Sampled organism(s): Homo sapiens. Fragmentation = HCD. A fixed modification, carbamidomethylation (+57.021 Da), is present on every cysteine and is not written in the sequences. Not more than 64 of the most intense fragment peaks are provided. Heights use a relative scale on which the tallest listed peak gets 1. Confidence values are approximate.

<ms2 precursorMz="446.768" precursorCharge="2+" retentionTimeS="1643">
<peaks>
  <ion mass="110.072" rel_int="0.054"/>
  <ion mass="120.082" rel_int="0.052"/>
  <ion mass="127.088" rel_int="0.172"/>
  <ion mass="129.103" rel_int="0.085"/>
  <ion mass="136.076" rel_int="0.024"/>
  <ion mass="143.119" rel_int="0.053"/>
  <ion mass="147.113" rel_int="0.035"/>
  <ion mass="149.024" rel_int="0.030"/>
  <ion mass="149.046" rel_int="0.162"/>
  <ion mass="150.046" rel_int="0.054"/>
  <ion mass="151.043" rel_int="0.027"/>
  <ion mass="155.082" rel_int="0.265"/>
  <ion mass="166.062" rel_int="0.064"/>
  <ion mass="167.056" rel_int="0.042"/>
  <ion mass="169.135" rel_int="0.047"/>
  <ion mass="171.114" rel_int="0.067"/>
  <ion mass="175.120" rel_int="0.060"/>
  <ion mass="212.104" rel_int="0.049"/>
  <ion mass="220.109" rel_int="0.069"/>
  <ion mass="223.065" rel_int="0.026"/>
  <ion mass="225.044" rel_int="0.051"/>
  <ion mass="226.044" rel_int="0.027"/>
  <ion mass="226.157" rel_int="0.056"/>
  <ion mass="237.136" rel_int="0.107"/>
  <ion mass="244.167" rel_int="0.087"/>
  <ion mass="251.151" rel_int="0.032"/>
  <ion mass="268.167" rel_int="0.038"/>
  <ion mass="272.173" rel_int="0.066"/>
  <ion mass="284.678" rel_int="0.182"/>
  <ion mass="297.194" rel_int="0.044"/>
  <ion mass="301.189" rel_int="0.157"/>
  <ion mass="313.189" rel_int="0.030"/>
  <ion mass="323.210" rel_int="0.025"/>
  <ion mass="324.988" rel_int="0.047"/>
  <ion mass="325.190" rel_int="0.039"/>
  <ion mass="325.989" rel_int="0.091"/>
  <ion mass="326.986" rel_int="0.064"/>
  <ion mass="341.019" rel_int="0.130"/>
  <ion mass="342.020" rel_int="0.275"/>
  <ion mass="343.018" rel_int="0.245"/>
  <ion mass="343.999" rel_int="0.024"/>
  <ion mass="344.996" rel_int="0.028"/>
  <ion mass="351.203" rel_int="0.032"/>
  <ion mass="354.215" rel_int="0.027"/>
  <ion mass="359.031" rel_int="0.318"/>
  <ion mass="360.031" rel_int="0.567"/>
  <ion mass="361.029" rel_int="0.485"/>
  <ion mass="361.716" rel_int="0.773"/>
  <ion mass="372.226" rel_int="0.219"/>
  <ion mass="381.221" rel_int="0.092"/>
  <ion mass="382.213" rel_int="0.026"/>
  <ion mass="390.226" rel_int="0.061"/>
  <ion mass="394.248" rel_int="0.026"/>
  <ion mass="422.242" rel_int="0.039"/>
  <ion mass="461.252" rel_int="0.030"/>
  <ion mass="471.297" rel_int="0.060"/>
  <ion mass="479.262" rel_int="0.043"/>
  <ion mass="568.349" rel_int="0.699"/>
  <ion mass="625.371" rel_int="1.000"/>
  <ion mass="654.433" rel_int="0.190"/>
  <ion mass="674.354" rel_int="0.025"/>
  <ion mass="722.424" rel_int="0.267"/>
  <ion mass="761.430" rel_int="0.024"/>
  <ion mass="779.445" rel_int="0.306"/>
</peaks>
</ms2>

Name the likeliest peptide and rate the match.
LGPGPVAGPK
Match confidence: very high, 99%
Lower-ranked matches: n/a

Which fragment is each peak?
  127.088 int. GP-CO
  129.103 y1-H2O
  143.119 a2
  147.113 y1
  155.082 int. GP
  171.114 b2
  212.104 int. GPG
  226.157 y2-H2O
  244.167 y2
  268.167 b3
  284.678 y6 2+
  297.194 a4
  301.189 y3
  313.189 y7 2+
  325.190 b4
  351.203 int. PGPV
  354.215 y4-H2O
  361.716 y8 2+
  372.226 y4
  390.226 y9 2+
  394.248 a5
  422.242 b5
  471.297 y5
  479.262 int. PGPVAG
  568.349 y6
  625.371 y7
  722.424 y8
  779.445 y9